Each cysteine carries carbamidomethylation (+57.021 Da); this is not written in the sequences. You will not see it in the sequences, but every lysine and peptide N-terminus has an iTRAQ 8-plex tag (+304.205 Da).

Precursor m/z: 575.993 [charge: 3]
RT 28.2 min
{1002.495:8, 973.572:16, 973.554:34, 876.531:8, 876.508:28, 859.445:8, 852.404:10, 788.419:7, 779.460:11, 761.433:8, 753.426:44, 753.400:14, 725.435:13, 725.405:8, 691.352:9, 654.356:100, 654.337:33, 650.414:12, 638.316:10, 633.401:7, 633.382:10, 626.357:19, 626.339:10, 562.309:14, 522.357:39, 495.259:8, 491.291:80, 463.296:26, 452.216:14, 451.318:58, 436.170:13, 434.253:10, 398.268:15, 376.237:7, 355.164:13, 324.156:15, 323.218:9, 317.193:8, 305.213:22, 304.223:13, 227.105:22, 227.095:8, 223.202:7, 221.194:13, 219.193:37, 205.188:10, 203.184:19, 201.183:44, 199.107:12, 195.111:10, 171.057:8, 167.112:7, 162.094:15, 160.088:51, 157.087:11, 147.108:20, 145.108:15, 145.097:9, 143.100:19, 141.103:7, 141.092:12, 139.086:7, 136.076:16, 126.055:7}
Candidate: WYVPPEQAK [0.99]
Mods: only the fixed ones | Theoretical neutral mass: 1724.9711 Da | Matched intensity: 51% | Organism: Mus musculus | Residues whose order the peaks leave open: none
Peak assignments:
- immonium Y, 136.076
- int PE-CO, 199.107
- int PE, 227.105
- intact tag, 305.213
- y(3)-NH3^2, 317.193
- int PPE, 324.156
- int PEQ, 355.164
- y(1), 451.318
- int PPEQ, 452.216
- a(1), 463.296
- b(1), 491.291
- y(2), 522.357
- a(2), 626.357
- y(3)-NH3, 633.382
- y(3), 650.414
- b(2), 654.356
- a(3), 725.435
- b(3), 753.426
- y(4), 779.460
- y(5), 876.508
- y(6), 973.554

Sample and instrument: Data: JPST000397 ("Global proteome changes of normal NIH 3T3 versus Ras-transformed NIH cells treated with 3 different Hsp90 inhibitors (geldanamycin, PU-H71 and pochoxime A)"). The sample analysed here came from Mus musculus. Digestion enzyme: trypsin. Instrument | TripleTOF 5600.